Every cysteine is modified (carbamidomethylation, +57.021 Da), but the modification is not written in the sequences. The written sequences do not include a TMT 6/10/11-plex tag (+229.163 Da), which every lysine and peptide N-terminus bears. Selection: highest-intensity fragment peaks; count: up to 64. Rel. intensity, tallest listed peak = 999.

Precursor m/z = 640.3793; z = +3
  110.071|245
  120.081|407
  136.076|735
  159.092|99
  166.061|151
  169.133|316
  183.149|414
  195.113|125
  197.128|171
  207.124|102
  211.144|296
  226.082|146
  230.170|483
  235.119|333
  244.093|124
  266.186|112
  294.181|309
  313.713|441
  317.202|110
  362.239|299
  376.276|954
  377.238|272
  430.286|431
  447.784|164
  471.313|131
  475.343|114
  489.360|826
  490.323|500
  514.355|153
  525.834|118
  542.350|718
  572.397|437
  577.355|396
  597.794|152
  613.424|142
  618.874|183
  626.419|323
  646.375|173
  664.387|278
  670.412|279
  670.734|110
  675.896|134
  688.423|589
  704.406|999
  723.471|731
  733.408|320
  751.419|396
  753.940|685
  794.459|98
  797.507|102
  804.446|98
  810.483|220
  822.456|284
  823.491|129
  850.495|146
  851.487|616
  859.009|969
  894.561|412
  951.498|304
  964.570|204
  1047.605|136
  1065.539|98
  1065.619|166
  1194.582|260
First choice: FLPTYLTMPHIK
Conf.: 99%
Close rivals: none close
PTMs: only the fixed ones; Chemical formula: C87[13C]8H149N17[15N]2O20S; Calculated mass: 1918.1156 Da; Share of listed intensity explained: 41%; Bonds covered: 10 of 11; Protein match: Plasma protease C1 inhibitor (Serping1, P97290); Residues: 395-406; Protein's organism: Mus musculus; Stretches of unproven order: P3-T4
Fragment annotation: 110.071 = immonium H | 120.081 = immonium F | 136.076 = immonium Y | 230.170 = whole tag | 313.713 = y3 2+ | 362.239 = y4 2+ | 376.276 = y1 | 377.238 = b1 | 489.360 = y2 | 490.323 = b2 | 626.419 = y3 | 670.412 = b4-H2O | 688.423 = b4 | 723.471 = y4 | 823.491 = a5 | 851.487 = b5 | 964.570 = b6 | 1047.605 = b7-H2O | 1065.619 = b7

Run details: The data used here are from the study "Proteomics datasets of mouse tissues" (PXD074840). Biological source: Mus musculus. Recorded for this sample: strain: C57BL/6N; sex: male and female mixed in TMT set. Proteolysis: trypsin. Acquisition details: instrument Orbitrap Exploris 240, fragmentation HCD.